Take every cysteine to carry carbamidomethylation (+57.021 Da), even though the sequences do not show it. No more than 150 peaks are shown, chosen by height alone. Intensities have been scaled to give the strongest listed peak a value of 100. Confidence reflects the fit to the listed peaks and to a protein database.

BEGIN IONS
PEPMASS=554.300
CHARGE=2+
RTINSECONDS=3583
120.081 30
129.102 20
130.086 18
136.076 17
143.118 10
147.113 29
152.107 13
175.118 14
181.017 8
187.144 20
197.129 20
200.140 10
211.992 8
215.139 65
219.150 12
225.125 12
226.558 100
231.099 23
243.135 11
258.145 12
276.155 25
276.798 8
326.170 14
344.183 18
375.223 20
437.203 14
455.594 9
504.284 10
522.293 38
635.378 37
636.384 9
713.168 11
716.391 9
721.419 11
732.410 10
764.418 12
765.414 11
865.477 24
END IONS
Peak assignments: 120.08 = immonium F | 129.10 = y(1)-H2O+ | 130.09 = y(1)-NH3+ | 147.11 = y(1)+ | 215.14 = a(2)+ | 225.13 = b(2)-H2O+ | 231.10 = TE internal | 243.14 = b(2)+ | 258.15 = y(2)-H2O+ | 276.16 = y(2)+ | 326.17 = b(3)-H2O+ | 344.18 = b(3)+ | 375.22 = y(3)+ | 504.28 = y(4)-H2O+ | 522.29 = y(4)+ | 635.38 = y(5)+ | 636.38 = y(5)+ M+1 | 764.42 = y(6)+ | 765.41 = y(6)+ M+1 | 865.48 = y(7)+
Candidates, best first:
#1 ELTEIFVEK [0.99]
PTMs: none
Formula: C51H82N10O17
Calculated mass: 1106.5859 Da
Intensity explained: 59%
Bonds covered: 7 of 8
Order not shown by the fragments: E1-L2

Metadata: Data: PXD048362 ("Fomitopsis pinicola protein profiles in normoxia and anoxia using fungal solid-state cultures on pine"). The origin of the sample is Fomitopsis pinicola. Digestion: trypsin. The instrument was Orbitrap Exploris 480.